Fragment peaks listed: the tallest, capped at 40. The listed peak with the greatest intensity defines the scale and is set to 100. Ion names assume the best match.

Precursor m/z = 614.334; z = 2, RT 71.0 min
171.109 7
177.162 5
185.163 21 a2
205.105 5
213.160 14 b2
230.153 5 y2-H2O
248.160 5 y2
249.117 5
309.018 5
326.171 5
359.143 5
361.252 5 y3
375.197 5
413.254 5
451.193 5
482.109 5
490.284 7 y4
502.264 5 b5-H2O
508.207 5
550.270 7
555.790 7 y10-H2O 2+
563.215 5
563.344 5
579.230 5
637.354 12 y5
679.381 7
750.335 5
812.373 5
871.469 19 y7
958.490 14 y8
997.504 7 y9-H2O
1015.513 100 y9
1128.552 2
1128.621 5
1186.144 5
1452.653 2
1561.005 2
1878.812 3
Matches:
1. VLGSYAFEITK (99%)
Molecular formula: C58H90N12O17; Theoretical neutral mass: 1226.6547 Da; Share of listed intensity explained: 66%; Backbone bonds with an ion: 7 of 10

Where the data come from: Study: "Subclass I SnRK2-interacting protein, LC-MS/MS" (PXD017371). organism=Arabidopsis thaliana. Sample conditions: material: seedlings, GFP immunoprecipitate; extract: anti-GFP co-immunoprecipitation. The proteins were cleaved with trypsin. Acquisition was done on TripleTOF 5600.